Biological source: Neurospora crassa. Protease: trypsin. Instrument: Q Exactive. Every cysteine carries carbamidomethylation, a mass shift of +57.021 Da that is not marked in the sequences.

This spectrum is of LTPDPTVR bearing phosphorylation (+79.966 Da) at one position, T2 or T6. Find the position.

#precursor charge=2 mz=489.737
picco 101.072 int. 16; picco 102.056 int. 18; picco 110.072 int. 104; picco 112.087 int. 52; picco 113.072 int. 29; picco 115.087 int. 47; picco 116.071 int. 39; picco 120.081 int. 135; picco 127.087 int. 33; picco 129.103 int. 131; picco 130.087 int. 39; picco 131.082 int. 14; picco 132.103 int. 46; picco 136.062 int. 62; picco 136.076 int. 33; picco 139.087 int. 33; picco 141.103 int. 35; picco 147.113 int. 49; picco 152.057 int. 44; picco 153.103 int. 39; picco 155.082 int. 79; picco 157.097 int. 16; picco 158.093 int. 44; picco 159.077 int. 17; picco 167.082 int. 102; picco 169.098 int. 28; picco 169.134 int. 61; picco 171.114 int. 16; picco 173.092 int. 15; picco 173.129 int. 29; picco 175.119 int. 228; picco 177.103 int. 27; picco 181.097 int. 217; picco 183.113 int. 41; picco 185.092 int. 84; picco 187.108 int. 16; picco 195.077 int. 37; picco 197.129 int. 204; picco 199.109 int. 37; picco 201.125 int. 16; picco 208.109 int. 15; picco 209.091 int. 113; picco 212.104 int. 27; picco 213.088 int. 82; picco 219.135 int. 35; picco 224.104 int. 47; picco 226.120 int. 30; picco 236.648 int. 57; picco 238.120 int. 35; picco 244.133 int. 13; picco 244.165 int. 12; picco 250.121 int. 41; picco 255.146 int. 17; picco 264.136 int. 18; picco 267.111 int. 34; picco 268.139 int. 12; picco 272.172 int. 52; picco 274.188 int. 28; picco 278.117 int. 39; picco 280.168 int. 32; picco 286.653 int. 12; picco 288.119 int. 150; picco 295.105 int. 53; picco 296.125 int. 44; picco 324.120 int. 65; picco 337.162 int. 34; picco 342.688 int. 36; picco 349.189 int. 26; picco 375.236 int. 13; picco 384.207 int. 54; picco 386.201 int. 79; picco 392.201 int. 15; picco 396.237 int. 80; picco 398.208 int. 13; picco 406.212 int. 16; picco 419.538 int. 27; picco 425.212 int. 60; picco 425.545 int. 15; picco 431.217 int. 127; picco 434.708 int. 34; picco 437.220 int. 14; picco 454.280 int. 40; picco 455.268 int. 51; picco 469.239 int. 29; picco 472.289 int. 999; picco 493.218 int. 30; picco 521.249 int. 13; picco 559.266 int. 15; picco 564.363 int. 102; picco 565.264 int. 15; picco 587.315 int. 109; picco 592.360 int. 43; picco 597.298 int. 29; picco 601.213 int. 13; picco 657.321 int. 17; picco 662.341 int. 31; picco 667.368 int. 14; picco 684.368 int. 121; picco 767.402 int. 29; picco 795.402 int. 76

Compatible with y4 at 472.289, y5 at 587.315 and y6 at 684.368: T2. Not compatible: T6. The site turns out to be T2: LT(+79.97)PDPTVR.

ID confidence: 99%
Explained peaks:
112.087	imm(R-NH3)
158.093	y1-NH3
175.119	y1
197.129	b2-H3PO4
236.648	y4++
267.111	a2
274.188	y2
295.105	b2
342.688	y6++
375.236	y3
384.207	y7-H3PO4++
454.280	y4-H2O
472.289	y4
587.315	y5
684.368	y6
767.402	y7-H3PO4